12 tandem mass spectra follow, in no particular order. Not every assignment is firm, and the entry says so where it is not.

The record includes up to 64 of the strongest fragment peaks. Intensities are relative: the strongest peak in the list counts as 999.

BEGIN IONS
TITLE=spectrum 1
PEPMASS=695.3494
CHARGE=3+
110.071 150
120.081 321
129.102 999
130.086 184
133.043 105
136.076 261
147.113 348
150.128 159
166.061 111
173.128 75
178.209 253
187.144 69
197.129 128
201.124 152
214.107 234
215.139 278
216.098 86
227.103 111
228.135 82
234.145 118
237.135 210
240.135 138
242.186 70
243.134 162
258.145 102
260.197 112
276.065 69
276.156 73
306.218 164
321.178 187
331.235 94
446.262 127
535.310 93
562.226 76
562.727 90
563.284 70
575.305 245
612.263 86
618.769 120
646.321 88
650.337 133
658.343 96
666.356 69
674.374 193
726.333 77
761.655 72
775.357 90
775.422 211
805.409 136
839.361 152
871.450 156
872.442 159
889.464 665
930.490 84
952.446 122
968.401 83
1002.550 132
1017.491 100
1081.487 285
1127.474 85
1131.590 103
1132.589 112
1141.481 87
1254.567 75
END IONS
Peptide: IEKGTEFM[Oxidation]EINTVEDAIK with an M+1 precursor (prob. 99%)
Theoretical neutral mass: 2082.0191 Da
Matched intensity: 60%
Peak assignments: 147.113 -> y1, 260.197 -> y2, 331.235 -> y3, 446.262 -> y4, 575.305 -> y5, 674.374 -> y6, 775.422 -> y7, 889.464 -> y8, 1002.550 -> y9, 1131.590 -> y10, 243.134 -> b2, 658.343 -> b6, 805.409 -> b7, 952.446 -> b8, 1081.487 -> b9, 129.102 -> y1-H2O, 130.086 -> y1-NH3, 242.186 -> y2-H2O, 871.450 -> y8-H2O, 872.442 -> y8-NH3, 1017.491 -> b9-CH4SO, 215.139 -> a2, 173.128 -> TV-CO internal, 201.124 -> TV internal, 216.098 -> NT internal, 228.135 -> IN internal, 240.135 -> EK-H2O internal, 258.145 -> EK internal, 120.081 -> immonium F, 1132.589 -> y10 M+1

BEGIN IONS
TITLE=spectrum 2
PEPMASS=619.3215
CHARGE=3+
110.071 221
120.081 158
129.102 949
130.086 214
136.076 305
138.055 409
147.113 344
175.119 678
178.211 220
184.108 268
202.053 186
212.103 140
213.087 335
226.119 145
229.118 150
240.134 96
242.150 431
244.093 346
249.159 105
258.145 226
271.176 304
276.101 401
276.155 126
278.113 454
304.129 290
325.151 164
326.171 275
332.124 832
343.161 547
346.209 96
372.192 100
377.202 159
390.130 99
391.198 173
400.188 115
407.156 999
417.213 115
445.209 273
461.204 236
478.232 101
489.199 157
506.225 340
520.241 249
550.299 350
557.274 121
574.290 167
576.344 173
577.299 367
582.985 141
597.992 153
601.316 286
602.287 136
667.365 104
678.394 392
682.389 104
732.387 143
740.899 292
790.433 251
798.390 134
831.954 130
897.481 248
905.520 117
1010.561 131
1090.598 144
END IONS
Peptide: no confident match

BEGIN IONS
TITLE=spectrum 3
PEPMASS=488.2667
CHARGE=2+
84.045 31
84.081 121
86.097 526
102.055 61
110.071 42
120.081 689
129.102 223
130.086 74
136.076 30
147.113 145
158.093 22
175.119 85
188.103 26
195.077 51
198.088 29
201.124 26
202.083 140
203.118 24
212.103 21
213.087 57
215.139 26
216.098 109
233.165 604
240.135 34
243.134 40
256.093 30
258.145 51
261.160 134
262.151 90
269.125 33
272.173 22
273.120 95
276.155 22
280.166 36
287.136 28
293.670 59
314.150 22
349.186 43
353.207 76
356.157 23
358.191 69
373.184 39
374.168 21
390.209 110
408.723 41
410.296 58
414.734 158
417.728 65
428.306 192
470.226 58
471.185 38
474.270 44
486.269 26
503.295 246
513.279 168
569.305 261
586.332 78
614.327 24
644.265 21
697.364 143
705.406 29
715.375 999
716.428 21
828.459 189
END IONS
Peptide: FN[Deamidated]KNIPIE (prob. 50%) or FNKN[Deamidated]IPIE (prob. 25%) or none of these (prob. 25%)
Peak assignments for the leading candidate: 358.191 -> y3, 715.375 -> b6, 828.459 -> b7, 414.734 -> b7^2, 243.134 -> y2-H2O, 373.184 -> b3-H2O, 374.168 -> b3-NH3, 697.364 -> b6-H2O, 349.186 -> b6-H2O^2, 84.045 -> immonium E-H2O, 84.081 -> immonium K-NH3, 86.097 -> immonium L/I, 102.055 -> immonium E, 120.081 -> immonium F

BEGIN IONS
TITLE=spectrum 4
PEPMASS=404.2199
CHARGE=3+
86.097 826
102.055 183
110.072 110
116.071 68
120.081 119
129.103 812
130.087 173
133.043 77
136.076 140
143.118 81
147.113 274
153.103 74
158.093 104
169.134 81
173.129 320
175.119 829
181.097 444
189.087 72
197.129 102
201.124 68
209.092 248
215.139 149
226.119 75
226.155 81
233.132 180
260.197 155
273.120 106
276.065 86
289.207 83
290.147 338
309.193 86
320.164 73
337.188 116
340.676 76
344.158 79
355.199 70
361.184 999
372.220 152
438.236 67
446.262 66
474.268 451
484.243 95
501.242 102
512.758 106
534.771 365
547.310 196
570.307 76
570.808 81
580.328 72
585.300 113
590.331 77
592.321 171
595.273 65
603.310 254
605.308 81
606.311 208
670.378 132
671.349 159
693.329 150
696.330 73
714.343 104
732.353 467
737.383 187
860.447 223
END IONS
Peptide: no confident match

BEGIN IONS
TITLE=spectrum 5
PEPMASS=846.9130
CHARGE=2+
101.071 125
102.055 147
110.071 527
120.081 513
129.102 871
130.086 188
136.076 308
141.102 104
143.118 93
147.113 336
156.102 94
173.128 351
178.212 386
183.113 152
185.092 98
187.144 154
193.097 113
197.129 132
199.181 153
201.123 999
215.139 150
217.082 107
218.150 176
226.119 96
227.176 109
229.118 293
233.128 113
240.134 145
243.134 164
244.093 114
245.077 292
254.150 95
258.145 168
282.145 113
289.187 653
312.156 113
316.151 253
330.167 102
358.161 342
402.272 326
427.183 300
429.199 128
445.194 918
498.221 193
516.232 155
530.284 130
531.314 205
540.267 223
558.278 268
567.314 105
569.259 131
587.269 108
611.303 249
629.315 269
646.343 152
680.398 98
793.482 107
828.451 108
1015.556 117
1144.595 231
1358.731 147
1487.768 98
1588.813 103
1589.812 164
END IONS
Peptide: [Acetyl]-LSN[Deamidated]SAILAS[Phospho]FGAKYK (prob. 85%) or [Acetyl]-LSN[Deamidated]SAILASFGAKY[Phospho]K (prob. 10%)
Theoretical neutral mass: 1691.8172 Da
Matched intensity: 36%
Peak assignments for the leading candidate: 147.113 -> y1, 156.102 -> b1, 243.134 -> b2, 358.161 -> b3, 445.194 -> b4, 516.232 -> b5, 629.315 -> b6, 129.102 -> y1-H2O, 130.086 -> y1-NH3, 427.183 -> b4-H2O, 498.221 -> b5-H2O, 611.303 -> b6-H2O, 215.139 -> a2, 330.167 -> a3, 120.081 -> immonium F, 136.076 -> immonium Y

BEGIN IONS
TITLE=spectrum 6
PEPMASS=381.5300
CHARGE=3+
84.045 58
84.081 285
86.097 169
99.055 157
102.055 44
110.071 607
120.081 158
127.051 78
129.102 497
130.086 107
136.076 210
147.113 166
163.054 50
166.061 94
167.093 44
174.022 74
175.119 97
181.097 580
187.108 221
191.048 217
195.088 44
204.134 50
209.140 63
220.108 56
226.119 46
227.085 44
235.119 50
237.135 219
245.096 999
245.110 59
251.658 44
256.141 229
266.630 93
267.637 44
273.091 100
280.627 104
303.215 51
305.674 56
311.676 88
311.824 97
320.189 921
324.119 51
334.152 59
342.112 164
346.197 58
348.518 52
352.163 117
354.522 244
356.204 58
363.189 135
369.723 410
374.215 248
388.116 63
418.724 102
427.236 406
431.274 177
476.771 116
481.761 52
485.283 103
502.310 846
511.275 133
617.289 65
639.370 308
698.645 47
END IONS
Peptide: [Acetyl]-M[Oxidation]VDVHAQRK with an M+1 precursor (prob. 99%)
Theoretical neutral mass: 1140.5710 Da
Matched intensity: 48%
Peak assignments: 147.113 -> y1, 303.215 -> y2, 431.274 -> y3, 502.310 -> y4, 251.658 -> y4^2, 639.370 -> y5, 320.189 -> y5^2, 369.723 -> y6^2, 427.236 -> y7^2, 476.771 -> y8^2, 129.102 -> y1-H2O, 130.086 -> y1-NH3, 485.283 -> y4-NH3, 311.676 -> y5-NH3^2, 418.724 -> y7-NH3^2, 352.163 -> DVH internal, 356.204 -> AQR internal, 84.045 -> immonium Q-NH3, 84.081 -> immonium K-NH3, 110.071 -> immonium H

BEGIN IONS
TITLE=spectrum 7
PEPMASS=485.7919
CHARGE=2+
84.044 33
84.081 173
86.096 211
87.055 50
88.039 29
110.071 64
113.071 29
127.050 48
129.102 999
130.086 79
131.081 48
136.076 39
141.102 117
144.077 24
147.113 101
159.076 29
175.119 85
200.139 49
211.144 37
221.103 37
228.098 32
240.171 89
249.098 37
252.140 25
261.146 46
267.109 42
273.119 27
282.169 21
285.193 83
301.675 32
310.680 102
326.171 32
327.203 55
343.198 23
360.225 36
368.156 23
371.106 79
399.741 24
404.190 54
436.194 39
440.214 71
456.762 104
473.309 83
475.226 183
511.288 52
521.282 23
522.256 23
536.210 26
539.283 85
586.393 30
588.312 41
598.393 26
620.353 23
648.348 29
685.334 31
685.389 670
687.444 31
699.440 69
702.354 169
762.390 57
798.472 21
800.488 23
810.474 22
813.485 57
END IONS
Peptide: KRN[Deamidated]PVINK with an M+1 precursor (prob. 65%) or KRNPVIN[Deamidated]K with an M+1 precursor (prob. 15%) or none of these (prob. 20%)
Peak assignments for the leading candidate: 147.113 -> y1, 473.309 -> y4, 685.389 -> y6, 343.198 -> y6^2, 129.102 -> y1-H2O, 130.086 -> y1-NH3, 327.203 -> VIN internal, 84.081 -> immonium K-NH3, 86.096 -> immonium L/I, 87.055 -> immonium N

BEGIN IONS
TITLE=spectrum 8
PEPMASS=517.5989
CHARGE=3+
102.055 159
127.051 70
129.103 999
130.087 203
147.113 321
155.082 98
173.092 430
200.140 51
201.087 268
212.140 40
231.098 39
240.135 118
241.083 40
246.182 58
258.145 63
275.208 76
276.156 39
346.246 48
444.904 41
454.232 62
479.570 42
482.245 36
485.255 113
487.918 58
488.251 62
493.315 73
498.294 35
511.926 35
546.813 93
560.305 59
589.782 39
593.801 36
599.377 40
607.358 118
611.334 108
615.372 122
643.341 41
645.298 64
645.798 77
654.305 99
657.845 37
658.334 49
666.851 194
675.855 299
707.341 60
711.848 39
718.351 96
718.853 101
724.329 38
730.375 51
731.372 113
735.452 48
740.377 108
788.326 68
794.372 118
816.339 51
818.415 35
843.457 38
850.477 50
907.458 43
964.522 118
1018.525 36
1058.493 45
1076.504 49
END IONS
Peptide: no peptide assigned

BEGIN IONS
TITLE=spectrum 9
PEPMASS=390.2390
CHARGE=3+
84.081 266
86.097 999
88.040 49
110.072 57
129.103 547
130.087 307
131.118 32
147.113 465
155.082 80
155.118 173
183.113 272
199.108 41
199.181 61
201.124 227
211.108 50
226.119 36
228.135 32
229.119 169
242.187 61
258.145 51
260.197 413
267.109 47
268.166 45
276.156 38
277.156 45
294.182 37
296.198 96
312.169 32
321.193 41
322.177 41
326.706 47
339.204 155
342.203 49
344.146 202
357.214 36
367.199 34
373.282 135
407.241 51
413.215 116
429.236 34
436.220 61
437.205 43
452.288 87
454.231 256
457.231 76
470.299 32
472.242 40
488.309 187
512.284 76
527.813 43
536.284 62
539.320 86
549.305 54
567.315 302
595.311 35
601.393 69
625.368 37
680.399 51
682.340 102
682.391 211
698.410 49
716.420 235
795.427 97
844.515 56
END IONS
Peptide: QIPN[Deamidated]LIN[Deamidated]LIK with an M+1 precursor (prob. 95%)
Theoretical neutral mass: 1166.6911 Da
Matched intensity: 65%
Peak assignments: 147.113 -> y1, 260.197 -> y2, 373.282 -> y3, 488.309 -> y4, 601.393 -> y5, 339.204 -> b3, 454.231 -> b4, 567.315 -> b5, 680.399 -> b6, 795.427 -> b7, 129.103 -> y1-H2O, 130.087 -> y1-NH3, 242.187 -> y2-H2O, 470.299 -> y4-H2O, 321.193 -> b3-H2O, 322.177 -> b3-NH3, 436.220 -> b4-H2O, 437.205 -> b4-NH3, 549.305 -> b5-H2O, 539.320 -> a5, 201.124 -> N[Deamidated]L-CO internal, 229.119 -> N[Deamidated]L internal, 342.203 -> N[Deamidated]LI internal, 457.231 -> N[Deamidated]LIN[Deamidated] internal, 84.081 -> immonium K-NH3, 86.097 -> immonium L/I

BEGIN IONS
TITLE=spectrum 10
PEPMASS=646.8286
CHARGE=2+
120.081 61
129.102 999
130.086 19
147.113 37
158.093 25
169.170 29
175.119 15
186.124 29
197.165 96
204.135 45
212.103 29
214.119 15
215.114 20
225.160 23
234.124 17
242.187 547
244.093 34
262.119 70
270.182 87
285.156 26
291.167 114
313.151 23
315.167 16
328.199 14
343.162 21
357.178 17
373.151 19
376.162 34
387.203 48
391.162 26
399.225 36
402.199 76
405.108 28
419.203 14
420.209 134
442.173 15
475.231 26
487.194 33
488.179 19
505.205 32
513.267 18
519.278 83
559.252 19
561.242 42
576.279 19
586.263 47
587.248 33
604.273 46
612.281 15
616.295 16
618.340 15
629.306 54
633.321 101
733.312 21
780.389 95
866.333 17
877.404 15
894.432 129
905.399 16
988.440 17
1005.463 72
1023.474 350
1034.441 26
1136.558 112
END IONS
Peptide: unassigned

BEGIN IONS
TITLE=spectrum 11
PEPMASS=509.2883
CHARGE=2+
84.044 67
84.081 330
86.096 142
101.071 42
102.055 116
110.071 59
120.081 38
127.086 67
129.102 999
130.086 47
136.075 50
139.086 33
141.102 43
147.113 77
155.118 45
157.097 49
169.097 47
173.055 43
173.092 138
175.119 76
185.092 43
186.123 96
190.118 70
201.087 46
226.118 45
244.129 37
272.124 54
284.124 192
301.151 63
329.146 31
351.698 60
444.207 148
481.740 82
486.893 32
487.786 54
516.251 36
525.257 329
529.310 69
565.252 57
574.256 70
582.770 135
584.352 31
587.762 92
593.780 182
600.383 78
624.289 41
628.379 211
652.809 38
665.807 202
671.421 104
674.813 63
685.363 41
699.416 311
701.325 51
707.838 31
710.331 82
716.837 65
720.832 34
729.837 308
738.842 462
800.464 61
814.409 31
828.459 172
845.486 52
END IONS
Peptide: no reliable match

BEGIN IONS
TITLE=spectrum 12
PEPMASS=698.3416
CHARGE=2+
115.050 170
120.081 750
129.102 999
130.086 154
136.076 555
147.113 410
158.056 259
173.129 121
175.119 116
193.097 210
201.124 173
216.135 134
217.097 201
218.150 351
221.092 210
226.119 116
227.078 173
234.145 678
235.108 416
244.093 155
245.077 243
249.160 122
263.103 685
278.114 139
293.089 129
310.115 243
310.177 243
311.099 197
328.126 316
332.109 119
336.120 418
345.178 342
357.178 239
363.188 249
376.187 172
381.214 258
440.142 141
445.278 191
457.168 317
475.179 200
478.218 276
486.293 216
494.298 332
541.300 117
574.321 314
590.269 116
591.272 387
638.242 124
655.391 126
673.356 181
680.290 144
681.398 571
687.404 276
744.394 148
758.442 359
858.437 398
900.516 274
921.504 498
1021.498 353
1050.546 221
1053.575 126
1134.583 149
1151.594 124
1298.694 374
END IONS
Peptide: [Acetyl]-N[Deamidated]STEYAIENLKA (prob. 80%) or [Acetyl]-NSTEYAIENLKA with an M+1 precursor (prob. 10%)
Peak assignments for the leading candidate: 218.150 -> y2, 445.278 -> y4, 574.321 -> y5, 687.404 -> y6, 758.442 -> y7, 921.504 -> y8, 1050.546 -> y9, 1151.594 -> y10, 245.077 -> b2, 201.124 -> y2-NH3, 357.178 -> IEN internal, 136.076 -> immonium Y

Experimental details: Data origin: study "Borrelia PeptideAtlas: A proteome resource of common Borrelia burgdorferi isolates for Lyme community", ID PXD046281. Sample species: Borreliella burgdorferi. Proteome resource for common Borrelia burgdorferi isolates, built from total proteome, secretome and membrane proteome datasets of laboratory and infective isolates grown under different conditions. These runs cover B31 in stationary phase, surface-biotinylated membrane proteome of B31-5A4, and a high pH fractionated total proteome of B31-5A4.